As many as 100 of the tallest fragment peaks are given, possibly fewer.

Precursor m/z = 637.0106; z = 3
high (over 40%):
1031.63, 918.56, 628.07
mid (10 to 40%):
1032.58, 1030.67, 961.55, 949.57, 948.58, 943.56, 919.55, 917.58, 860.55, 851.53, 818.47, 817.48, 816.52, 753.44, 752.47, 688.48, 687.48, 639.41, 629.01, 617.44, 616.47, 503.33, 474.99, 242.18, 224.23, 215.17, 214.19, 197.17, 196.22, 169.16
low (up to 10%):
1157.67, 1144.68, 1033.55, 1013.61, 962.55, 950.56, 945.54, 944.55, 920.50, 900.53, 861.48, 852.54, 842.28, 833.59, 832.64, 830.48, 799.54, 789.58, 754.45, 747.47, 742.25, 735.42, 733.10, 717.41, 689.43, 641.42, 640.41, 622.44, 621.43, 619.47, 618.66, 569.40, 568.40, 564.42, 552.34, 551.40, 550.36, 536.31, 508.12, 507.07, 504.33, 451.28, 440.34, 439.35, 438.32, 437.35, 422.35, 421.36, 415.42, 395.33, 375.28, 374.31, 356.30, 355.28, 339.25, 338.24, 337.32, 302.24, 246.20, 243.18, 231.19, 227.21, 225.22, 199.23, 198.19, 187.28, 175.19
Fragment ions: 175.19 [y1], 437.35 [y3], 552.34 [y4], 639.41 [y5], 752.47 [y6], 851.53 [y7], 948.58 [y8], 474.99 [y8++], 227.21 [b2], 214.19 [b4++], 564.42 [b5], 789.58 [b8], 860.55 [b9], 961.55 [b10], 1157.67 [b12], 943.56 [b10-H2O], 199.23 [a2], 640.41 [y5 iso1], 753.44 [y6 iso1], 852.54 [y7 iso1], 861.48 [b9 iso1], 944.55 [b10-H2O iso1], 949.57 [y8 iso1], 962.55 [b10 iso1]
Peptide candidates: {"IIAEHGPAATPVLSDYVR": "99%"}
Modified residues: none; Formula: C86H137N23O26; Monoisotopic mass: 1908.0105 Da; Precursor error: -0.3 ppm; Intensity explained: 25%; Bonds covered: 12 of 17; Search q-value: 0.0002; Observed mass: 1908.010 Da

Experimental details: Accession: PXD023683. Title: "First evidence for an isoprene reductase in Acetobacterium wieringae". Sample details: organism: enrichment culture (Acetobacterium wieringae and Comamonas sp.); material: cells; medium: H2/bicarbonate minimal medium; treatment: isoprene; time: 10 days. The peptides result from digestion with trypsin. The instrument in this experiment was Orbitrap Fusion Lumos; ions were fragmented by HCD. The fragment scans are low resolution (about ±0.5 m/z).